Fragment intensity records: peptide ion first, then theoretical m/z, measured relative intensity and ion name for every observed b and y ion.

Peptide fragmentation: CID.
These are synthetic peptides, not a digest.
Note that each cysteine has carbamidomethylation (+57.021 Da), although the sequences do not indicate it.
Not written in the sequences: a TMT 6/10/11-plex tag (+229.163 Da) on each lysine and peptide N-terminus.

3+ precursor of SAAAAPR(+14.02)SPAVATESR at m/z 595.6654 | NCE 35
175.119 2 y1
262.151 23 y2
317.202 2 b1
388.239 2 b2
415.722 2 y8 2+
434.764 6 b7 2+
459.276 6 b3
478.280 6 b8 2+
492.241 2 y4
530.314 14 b4
562.325 6 b10 2+
563.278 7 y5
601.351 14 b5
611.859 7 b11 2+
628.341 1 y12 2+
647.377 12 b12 2+
662.347 4 y6
663.860 2 y13 2+
697.901 11 b13 2+
698.403 6 b6
699.378 5 y14 2+
733.384 2 y7
734.897 7 y15 2+
762.423 100 b14 2+
805.939 14 b15 2+
830.437 17 y8
917.469 9 y9

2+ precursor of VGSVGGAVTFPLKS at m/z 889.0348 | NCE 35
329.239 2 b1
386.260 3 b2
463.308 4 y2
473.292 5 b3
546.337 1 y8 2+
572.361 11 b4
576.392 2 y3
629.382 23 b5
673.445 28 y4
686.403 7 b6
696.408 2 y12 2+
724.919 5 y13 2+
757.441 9 b7
820.513 8 y5
836.514 38 b13 2+
856.509 100 b8
921.561 7 y6
957.557 7 b9
1020.629 3 y7
1091.666 1 y8
1104.625 5 b10
1148.688 2 y9
1205.709 7 y10
1304.778 1 y11
1314.762 2 b12
1448.831 4 y13

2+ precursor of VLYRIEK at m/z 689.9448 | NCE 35
329.239 45 b1
376.276 100 y1
381.247 3 b4 2+
387.755 4 y4 2+
437.789 4 b5 2+
442.323 23 b2
469.287 7 y5 2+
502.311 42 b6 2+
505.318 20 y2
525.829 10 y6 2+
605.386 26 b3
618.402 47 y3
761.487 21 b4
774.503 13 y4
874.571 10 b5
937.567 24 y5
1003.614 87 b6
1050.651 42 y6

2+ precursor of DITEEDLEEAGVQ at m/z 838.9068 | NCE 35
303.166 6 y3
345.197 3 b1
374.203 6 y4
458.281 6 b2
503.246 6 y5
559.329 3 b3
632.289 6 y6
688.371 100 b4
817.414 9 b5
932.441 9 b6
1045.525 29 b7
1174.568 26 b8
1303.610 18 b9
1374.647 29 b10
1431.669 15 b11
1530.737 24 b12

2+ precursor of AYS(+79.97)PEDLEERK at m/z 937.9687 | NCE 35
301.207 9 b1
376.276 37 y1
452.277 4 y5 2+
464.271 19 b2
509.790 7 y6 2+
532.377 26 y2
622.838 6 y8 2+
631.269 3 b3
661.419 35 y3
706.337 11 y9 2+
750.334 36 b10 2+
787.869 3 y10 2+
790.462 8 y4
857.364 35 b5
903.546 100 y5
972.391 57 b6
1018.573 22 y6
1085.475 5 b7
1147.616 1 y7
1214.518 13 b8
1244.668 96 y8
1343.561 12 b9
1411.667 3 y9
1499.662 10 b10
1574.730 2 y10

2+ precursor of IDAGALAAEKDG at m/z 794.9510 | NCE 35
343.254 8 b1
458.281 42 b2
529.318 8 b3
530.795 3 y9 2+
548.324 15 y3
586.340 10 b4
657.377 18 b5
677.367 8 y4
699.922 9 b10 2+
748.404 16 y5
757.435 100 b11 2+
770.461 17 b6
819.441 17 y6
841.498 14 b7
912.535 8 b8
932.525 12 y7
1003.562 5 y8
1041.578 11 b9
1060.584 13 y9
1131.621 29 y10
1246.648 14 y11

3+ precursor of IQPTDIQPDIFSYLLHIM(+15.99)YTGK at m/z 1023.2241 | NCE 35
343.254 12 b1
376.276 12 y1
433.297 25 y2
471.313 44 b2
534.345 25 y3
547.797 31 y7 2+
604.339 12 y8 2+
660.881 6 y9 2+
669.413 6 b4
697.408 44 y4
742.413 6 y10 2+
784.440 100 b5
785.929 44 y11 2+
844.444 69 y5
859.463 6 y12 2+
897.524 38 b6
916.005 19 y13 2+
957.528 56 y6
973.518 6 y14 2+
1025.583 50 b7
1056.072 94 b16 2+
1094.587 62 y7
1112.614 94 b17 2+
1142.616 44 y17 2+
1186.132 25 b18 2+
1207.671 25 y8
1237.663 31 b9
1267.664 38 b19 2+
1299.180 44 y20 2+
1320.755 12 y9
1346.698 12 b21 2+
1350.747 19 b10
1497.815 12 b11
1860.995 6 b14
1974.078 19 b15

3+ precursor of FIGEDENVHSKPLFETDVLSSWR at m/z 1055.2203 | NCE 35
377.239 7 b1
448.230 1 y3
490.323 6 b2
535.262 4 y4
546.770 2 y9 2+
547.344 2 b3
635.817 2 b9 2+
648.346 5 y5
676.387 9 b4
679.333 4 b10 2+
725.372 2 y12 2+
747.415 32 y6
791.414 27 b5
857.962 23 b11 2+
862.442 7 y7
904.001 7 y13 2+
906.488 9 b12 2+
920.456 10 b6
947.517 26 y14 2+
963.030 5 b13 2+
963.489 16 y8
1016.047 19 y15 2+
1034.499 100 b7
1036.564 27 b14 2+
1065.581 2 y16 2+
1092.532 9 y9
1122.602 15 y17 2+
1133.568 14 b8
1151.610 7 b16 2+
1187.124 12 y18 2+
1209.123 47 b17 2+
1239.600 6 y10
1244.637 12 y19 2+
1258.657 5 b18 2+
1270.627 14 b9
1309.158 2 y20 2+
1315.199 7 b19 2+
1337.669 21 y21 2+
1352.684 4 y11
1357.659 6 b10
1358.715 6 b20 2+
1394.211 10 y22 2+
1402.231 2 b21 2+
1449.737 46 y12
1495.271 11 b22 2+
1714.917 1 b11
1806.995 2 y13
1894.027 4 y14

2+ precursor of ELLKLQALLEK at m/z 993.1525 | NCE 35
359.213 21 b1
376.276 51 y1
472.297 25 b2
505.318 38 y2
528.365 4 b5 2+
585.381 23 b3
592.394 20 b6 2+
618.402 48 y3
627.913 34 b7 2+
684.455 34 b8 2+
700.966 21 y8 2+
731.486 36 y4
740.997 21 b9 2+
757.508 21 y9 2+
802.524 53 y5
805.518 32 b10 2+
814.050 64 y10 2+
930.582 53 y6
942.639 100 b4
1043.666 74 y7
1055.723 49 b5
1183.781 57 b6
1254.819 46 b7
1367.903 52 b8
1400.924 36 y8
1480.987 36 b9
1514.008 15 y9
1610.029 46 b10
1627.092 16 y10

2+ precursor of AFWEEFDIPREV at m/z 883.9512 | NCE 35
301.207 5 b1
403.230 2 y3
448.276 11 b2
500.283 16 y4
613.367 85 y5
634.355 6 b3
660.317 4 y10 2+
728.394 10 y6
733.851 1 y11 2+
760.890 26 b10 2+
763.398 17 b4
825.412 9 b11 2+
892.440 9 b5
1004.505 9 y8
1039.509 6 b6
1133.547 8 y9
1154.536 100 b7
1267.620 19 b8
1319.627 9 y10
1466.695 9 y11

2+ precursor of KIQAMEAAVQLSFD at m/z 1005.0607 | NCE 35
481.229 1 y4
587.428 3 b1
609.288 3 y5
615.868 19 b7 2+
651.386 42 b8 2+
700.512 36 b2
708.356 1 y6
764.950 100 b10 2+
821.492 47 b11 2+
828.571 4 b3
850.430 2 y8
865.008 23 b12 2+
899.608 4 b4
938.542 4 b13 2+
1030.648 5 b5
1159.691 8 b6
1230.728 8 b7
1301.765 13 b8
1400.834 21 b9
1528.892 4 b10

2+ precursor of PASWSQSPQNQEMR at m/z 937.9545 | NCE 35
306.159 15 y2
398.260 26 b2
435.202 4 y3
485.292 34 b3
559.256 3 y9 2+
563.261 9 y4
671.371 34 b4
677.304 12 y5
695.812 3 y11 2+
739.328 1 y12 2+
758.403 35 b5
774.847 3 y13 2+
805.362 4 y6
886.462 66 b6
902.415 100 y7
973.494 87 b7
989.447 59 y8
1070.547 3 b8
1117.505 22 y9
1198.605 16 b9
1204.537 76 y10
1312.648 15 b10
1390.617 35 y11
1440.707 7 b11
1477.649 37 y12
1548.686 12 y13
1569.750 24 b12
1700.790 26 b13

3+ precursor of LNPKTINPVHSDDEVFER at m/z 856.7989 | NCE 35
304.162 1 y2
343.254 8 b1
451.230 3 y3
455.201 3 y7 2+
456.308 8 b4 2+
457.297 17 b2
498.717 3 y8 2+
506.831 18 b5 2+
550.298 19 y4
554.350 7 b3
563.373 30 b6 2+
567.247 11 y9 2+
616.781 2 y10 2+
620.395 100 b7 2+
665.307 8 y11 2+
668.921 32 b8 2+
679.341 35 y5
718.456 55 b9 2+
722.329 6 y12 2+
778.871 7 y13 2+
786.985 24 b10 2+
794.368 32 y6
829.394 17 y14 2+
830.501 18 b11 2+
888.014 14 b12 2+
909.395 9 y7
911.608 4 b4
945.528 51 b13 2+
996.427 34 y8
1008.023 3 y15 2+
1010.049 19 b14 2+
1012.656 5 b5
1056.550 26 y16 2+
1059.583 10 b15 2+
1113.571 16 y17 2+
1125.740 7 b6
1133.486 44 y9
1197.639 30 b17 2+
1232.554 5 y10
1239.782 19 b7
1329.607 26 y11
1336.835 2 b8
1435.904 5 b9
1443.650 9 y12
1556.734 9 y13
1657.782 1 y14